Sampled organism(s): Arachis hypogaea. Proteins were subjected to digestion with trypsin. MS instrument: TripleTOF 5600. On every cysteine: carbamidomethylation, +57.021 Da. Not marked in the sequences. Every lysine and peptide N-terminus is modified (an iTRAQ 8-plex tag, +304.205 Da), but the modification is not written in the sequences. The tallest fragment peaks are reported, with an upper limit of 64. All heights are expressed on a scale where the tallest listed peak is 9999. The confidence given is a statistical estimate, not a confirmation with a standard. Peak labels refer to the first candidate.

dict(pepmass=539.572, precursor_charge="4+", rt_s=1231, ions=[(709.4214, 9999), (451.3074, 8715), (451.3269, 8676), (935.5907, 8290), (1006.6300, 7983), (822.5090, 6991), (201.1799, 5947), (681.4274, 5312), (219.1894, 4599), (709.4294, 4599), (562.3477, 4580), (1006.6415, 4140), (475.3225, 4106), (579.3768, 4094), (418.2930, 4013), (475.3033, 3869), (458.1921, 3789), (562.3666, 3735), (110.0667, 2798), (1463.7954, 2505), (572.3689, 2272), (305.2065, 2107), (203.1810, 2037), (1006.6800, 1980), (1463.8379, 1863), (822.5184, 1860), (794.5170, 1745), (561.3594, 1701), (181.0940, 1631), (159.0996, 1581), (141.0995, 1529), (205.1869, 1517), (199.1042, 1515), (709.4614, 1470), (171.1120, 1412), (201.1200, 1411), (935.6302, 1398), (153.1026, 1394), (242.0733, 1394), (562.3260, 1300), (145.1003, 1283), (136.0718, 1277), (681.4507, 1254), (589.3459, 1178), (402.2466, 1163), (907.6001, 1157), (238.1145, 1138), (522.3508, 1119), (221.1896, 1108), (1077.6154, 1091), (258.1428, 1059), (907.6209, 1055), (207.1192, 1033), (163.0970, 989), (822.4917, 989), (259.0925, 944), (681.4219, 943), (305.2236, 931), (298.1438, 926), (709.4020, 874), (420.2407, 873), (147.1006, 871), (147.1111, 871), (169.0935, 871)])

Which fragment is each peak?
451.33 = y1, 935.59 = b6, 1006.63 = b7, 709.43 = b4, 562.35 = y2-17, 475.32 = b2, 579.38 = y2, 418.29 = b1, 1463.80 = b12, 572.37 = b3, 822.52 = b5, 794.52 = a5, 907.60 = a6

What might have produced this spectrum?
LGPHLLAPTGSDLQK
Assignment confidence: 0.99

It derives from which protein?
Isopenicillin N synthase-like Fe(2+) 2OG dioxygenase domain-containing protein (Ahy_A08g040688, A0A445BZZ1), residues 198 to 212 (not unique: other genes encoding it, 2).

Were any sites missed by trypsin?
Missed sites: 0.

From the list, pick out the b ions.
b1, b2, b3, b4, b5, b6, b7 and b12.